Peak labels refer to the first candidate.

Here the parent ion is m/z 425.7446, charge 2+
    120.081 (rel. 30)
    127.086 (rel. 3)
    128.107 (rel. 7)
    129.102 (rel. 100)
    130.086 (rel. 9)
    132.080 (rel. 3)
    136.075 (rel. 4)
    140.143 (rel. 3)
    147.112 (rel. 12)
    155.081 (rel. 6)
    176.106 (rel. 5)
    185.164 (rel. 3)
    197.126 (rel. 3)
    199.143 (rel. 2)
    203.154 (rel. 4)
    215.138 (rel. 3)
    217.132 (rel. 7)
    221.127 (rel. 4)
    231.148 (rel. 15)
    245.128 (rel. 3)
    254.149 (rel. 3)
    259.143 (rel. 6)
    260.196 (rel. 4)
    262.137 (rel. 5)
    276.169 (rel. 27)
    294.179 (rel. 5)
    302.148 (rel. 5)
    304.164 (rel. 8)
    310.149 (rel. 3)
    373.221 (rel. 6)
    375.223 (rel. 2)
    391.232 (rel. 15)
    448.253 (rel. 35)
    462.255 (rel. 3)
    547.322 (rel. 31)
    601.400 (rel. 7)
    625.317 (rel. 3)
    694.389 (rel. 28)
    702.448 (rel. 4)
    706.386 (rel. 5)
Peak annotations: y1 (147.112) | y2 (294.179) | y3 (391.232) | y4 (448.253) | y5 (547.322) | y6 (694.389) | b2 (304.164) | y1-NH3 (130.086) | y3-H2O (373.221) | a1 (129.102) | a2 (276.169) | internal-GP-CO (127.086) | internal-GP (155.081) | internal-PF-CO (217.132) | internal-PF (245.128) | internal-VGP (254.149) | internal-GPF (302.148) | imm. F (120.081)
Top hit: (cam)-VFVGPFK (fairly confident, 90%)
Modifications: carbamidomethylation on the N-terminus; Monoisotopic mass: 849.4749 Da; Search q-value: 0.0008; Source protein: Polyadenylate-binding protein 1-A (pabpc1A, Q54BM2); Position in protein: 168-174; Taxon: Dictyostelium discoideum; Precursor neutral mass: 849.475 Da; Order taken from the database: none

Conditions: Species in the dataset: Dictyostelium discoideum and Salmonella enterica subsp. enterica serovar Typhimurium str. 14028S. The sample: fraction: gel slice 4. Digestion was done with trypsin. Fragmentation was carried out by HCD, with Q Exactive as the instrument.